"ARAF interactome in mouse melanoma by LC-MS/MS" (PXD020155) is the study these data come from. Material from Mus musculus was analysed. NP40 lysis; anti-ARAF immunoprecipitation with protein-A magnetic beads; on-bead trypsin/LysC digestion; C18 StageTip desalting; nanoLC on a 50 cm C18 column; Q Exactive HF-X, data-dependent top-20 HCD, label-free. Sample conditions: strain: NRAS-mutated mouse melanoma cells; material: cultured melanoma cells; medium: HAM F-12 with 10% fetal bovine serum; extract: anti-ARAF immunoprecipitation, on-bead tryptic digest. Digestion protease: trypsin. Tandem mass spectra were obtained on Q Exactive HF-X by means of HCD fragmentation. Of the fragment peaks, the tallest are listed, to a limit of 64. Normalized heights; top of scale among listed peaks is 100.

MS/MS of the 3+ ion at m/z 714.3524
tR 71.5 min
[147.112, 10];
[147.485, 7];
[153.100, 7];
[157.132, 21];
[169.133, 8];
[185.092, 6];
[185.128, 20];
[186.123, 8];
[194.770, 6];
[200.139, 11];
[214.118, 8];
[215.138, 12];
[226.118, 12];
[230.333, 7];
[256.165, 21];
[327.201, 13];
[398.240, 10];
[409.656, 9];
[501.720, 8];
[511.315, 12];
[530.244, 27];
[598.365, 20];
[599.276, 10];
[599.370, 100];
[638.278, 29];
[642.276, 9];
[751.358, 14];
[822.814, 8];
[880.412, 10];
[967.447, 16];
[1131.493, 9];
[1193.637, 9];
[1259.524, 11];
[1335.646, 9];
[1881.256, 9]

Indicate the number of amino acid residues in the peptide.
A total of 20 residues.

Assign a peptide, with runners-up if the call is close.
1) ALAAALATAQEYSEISM[Oxidation]EQK	99%

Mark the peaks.
y1 = 147.112, y5 = 638.278, y6 = 751.358, y7 = 880.412, y8 = 967.447, y10 = 1259.524, b2 = 185.128, b3 = 256.165, b4 = 327.201, b5 = 398.240, b6 = 511.315, a2 = 157.132, internal-AAA = 214.118

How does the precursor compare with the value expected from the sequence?
Theoretical m/z 714.3525; mass error -0.2 ppm.

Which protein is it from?
SECIS binding protein 2-like (Secisbp2l, A2AQE2), residues 450 to 469.

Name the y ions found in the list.
y1, y5, y6, y7, y8 and y10.

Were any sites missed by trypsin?
No missed cleavages.